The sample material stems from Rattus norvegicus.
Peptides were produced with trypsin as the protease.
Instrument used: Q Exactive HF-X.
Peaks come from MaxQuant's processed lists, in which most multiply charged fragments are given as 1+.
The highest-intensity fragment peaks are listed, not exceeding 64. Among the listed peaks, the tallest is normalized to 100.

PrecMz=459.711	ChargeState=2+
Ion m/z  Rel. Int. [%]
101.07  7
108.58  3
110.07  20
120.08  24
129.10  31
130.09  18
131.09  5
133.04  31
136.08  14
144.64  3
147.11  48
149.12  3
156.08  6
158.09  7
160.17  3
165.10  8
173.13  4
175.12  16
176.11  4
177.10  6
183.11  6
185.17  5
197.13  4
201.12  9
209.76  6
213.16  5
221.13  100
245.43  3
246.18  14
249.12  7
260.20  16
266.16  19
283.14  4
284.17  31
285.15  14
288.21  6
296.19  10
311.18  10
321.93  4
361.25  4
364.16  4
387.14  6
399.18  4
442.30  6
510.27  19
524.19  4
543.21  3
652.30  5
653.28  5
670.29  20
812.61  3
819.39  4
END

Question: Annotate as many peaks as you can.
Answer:
110.07 → imm. H
120.08 → imm. F
129.10 → y1-H2O
130.09 → y1-NH3
131.09 → y1-NH3 13C
133.04 → imm. C(cam)
147.11 → y1
221.13 → a2
249.12 → b2
266.16 → y2-H2O
284.17 → y2
387.14 → internal C[+57.0215]PE
510.27 → y4
652.30 → y5-H2O
670.29 → y5

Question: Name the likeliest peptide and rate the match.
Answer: TFC[+57.0215]PEHK [85%]; or anything else [15%]

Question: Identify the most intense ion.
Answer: Ion a2 is the peak at m/z 221.13: the first 2 residues (TF), charge 1+, minus CO.

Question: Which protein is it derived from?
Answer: Fatty acid synthase (Fasn, P12785), residues 1873 to 1879.